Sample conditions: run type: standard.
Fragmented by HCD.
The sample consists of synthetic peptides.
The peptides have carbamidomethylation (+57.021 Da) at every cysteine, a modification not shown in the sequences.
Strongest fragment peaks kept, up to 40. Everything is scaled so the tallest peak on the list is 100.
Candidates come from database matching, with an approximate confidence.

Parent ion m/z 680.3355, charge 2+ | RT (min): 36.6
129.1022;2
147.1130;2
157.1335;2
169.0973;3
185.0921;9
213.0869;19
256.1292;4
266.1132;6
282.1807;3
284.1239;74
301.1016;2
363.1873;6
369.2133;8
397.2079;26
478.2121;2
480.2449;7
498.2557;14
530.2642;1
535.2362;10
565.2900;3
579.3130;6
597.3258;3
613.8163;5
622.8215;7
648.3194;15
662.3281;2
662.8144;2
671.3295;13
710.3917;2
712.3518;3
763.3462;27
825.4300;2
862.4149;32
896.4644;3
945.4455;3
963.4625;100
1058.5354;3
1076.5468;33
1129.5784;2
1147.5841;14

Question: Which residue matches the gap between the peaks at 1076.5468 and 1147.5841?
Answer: Delta = 71.0373; match: alanine (A) (residue mass 71.0371).

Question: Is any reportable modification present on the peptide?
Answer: Negative.

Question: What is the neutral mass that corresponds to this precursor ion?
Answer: By the relation M = (m/z − 1.00728) × 2, M is 1358.656 Da.

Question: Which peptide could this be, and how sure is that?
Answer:
1. DPALTVDLGDSEK [99%]

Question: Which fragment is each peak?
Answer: y9 (963.4625); b3 (284.1239); y10 (1076.5468); y8 (862.4149); y7 (763.3462); b4 (397.2079); b2 (213.0869); y6 (648.3194); y11 (1147.5841); b5 (498.2557); parent-H2O 2+ (671.3295); y5 (535.2362); a2 (185.0921); a4 (369.2133); b5-H2O (480.2449); y12 2+ (622.8215); b6-H2O (579.3130); y3 (363.1873); b3-H2O (266.1132); y12-H2O 2+ (613.8163); a3 (256.1292); internal PAL (282.1807); y10-H2O (1058.5354); internal PA (169.0973); y11-H2O 2+ (565.2900); b7 (712.3518); y9-H2O (945.4455); b6 (597.3258); y1 (147.1130); y4 (478.2121); b8 (825.4300); y11-H2O (1129.5784); y1-H2O (129.1022); y10-NH3 2+ (530.2642)